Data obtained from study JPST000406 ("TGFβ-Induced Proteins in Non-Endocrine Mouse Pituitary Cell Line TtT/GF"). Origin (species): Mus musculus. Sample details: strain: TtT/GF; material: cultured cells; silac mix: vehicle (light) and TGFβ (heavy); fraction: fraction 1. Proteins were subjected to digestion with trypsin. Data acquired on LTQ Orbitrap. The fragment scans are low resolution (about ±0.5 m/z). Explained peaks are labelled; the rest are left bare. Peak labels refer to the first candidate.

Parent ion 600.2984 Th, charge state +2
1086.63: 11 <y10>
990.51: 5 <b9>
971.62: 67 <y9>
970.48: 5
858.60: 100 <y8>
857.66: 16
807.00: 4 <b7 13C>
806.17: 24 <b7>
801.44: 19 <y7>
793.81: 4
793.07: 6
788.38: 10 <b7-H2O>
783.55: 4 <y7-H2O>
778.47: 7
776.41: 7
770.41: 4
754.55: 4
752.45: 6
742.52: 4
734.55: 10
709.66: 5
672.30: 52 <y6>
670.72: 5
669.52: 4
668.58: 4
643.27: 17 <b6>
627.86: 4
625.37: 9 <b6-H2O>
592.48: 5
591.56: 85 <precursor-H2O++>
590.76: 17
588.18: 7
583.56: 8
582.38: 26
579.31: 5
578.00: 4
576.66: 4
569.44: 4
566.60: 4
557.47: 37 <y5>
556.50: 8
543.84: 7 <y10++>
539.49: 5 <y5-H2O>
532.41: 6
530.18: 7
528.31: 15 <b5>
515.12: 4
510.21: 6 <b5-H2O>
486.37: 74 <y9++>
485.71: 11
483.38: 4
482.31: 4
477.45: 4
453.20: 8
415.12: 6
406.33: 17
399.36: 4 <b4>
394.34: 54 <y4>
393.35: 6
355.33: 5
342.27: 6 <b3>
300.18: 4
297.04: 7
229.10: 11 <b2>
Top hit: LDLGEDYPSGK(+6)
Confidence: almost certain
Molecular formula: C46[13C]6H80N12O20 | Intensity explained: 69% | Backbone bonds with an ion: 8 of 10 | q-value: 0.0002 | From protein: ATP-dependent RNA helicase DHX15 (Dhx15, O35286) | Position in protein: 7-17 | Protein's organism: Mus musculus